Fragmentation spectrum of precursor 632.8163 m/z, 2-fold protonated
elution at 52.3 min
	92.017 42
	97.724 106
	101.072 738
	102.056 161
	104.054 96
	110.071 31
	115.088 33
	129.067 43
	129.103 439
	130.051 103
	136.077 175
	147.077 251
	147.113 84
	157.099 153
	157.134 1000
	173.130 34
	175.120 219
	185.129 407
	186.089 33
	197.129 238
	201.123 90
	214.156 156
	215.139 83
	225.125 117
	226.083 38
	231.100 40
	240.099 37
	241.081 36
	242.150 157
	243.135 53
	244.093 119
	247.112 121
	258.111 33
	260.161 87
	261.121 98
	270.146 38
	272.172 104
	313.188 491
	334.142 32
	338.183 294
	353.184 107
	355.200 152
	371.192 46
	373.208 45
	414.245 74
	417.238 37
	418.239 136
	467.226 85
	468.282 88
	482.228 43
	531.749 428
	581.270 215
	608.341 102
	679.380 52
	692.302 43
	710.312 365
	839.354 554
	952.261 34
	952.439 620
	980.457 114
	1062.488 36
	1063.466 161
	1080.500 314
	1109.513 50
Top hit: AIQLEENEYR (prob. 99%)
Mods: none
Chemical formula: C54H85N15O20
Calculated monoisotopic mass: 1263.6095 Da
Precursor mass error: +6.7 ppm
Matched intensity: 68%
Bonds covered: 8 of 9
Taxon: Nematostella vectensis
Neutral mass: 1263.618 Da
Cleavage: one end was not made by the enzyme
Stretches of unproven order: A1-I2
Ions assigned: 101.072 [immonium Q] | 102.056 [immonium E] | 136.077 [immonium Y] | 157.134 [a2] | 175.120 [y1] | 185.129 [b2] | 214.156 [internal-IQ-CO] | 215.139 [internal-LE-CO] | 225.125 [internal-LE-H2O] | 226.083 [internal-EN-H2O] | 242.150 [internal-IQ] | 243.135 [internal-LE] | 244.093 [internal-EN] | 313.188 [b3] | 338.183 [y2] | 353.184 [internal-QLE-H2O] | 371.192 [internal-QLE] | 467.226 [y3] | 531.749 [y8-H2O++] | 581.270 [y4] | 692.302 [y5-H2O] | 710.312 [y5] | 839.354 [y6] | 952.439 [y7] | 1062.488 [y8-H2O] | 1063.466 [y8-NH3] | 1080.500 [y8]

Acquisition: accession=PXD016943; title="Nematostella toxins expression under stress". Sampled organism(s): Nematostella vectensis. Recorded for this sample: material: whole polyps (3 females pooled); strain: North Carolina population; treatment: control (20 °C, normal conditions). Proteins were digested with trypsin. The instrument was Q Exactive, and the fragmentation method was HCD.